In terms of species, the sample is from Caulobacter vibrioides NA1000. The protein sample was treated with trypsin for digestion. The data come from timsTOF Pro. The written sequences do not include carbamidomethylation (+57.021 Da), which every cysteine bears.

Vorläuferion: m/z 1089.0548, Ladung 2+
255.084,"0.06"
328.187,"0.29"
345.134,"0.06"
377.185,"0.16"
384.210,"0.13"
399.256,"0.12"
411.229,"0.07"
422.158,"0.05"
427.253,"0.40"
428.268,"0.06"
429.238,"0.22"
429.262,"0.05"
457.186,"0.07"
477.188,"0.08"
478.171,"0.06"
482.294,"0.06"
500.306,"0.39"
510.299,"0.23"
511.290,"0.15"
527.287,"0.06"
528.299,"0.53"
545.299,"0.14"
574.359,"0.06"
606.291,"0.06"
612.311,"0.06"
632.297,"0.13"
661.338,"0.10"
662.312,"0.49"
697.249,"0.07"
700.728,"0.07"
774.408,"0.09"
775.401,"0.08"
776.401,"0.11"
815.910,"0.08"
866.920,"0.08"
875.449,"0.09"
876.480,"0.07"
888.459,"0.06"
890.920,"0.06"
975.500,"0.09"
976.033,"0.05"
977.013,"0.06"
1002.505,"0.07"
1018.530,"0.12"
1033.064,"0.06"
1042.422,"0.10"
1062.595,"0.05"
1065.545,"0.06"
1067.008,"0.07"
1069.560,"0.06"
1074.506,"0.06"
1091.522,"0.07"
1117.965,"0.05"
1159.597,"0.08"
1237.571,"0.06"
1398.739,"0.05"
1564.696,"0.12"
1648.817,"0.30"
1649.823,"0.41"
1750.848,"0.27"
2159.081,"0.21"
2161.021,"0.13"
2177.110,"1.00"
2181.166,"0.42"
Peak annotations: 377.185 y3 +N[Deamidated]SR, 662.312 y6 +GDL, 775.401 y7 +I, 1018.530 y10 +GSV, 1649.823 y15, 1750.848 y16 +T, 328.187 b3 +VEV, 427.253 b4 +V, 528.299 b5 +T, 1159.597 b10, 866.920 y16-H2O²⁺, 510.299 b5-H2O, 2177.110 prec, 422.158 int EEY, 429.238 int EVVT, 632.297 int PEEYL
Likeliest peptide: VEVVTPEEYLGSVIGDLN[Deamidated]SR (confidence 0.70) / another sequence or form (confidence 0.30)
Neutral mass: 2176.095 Da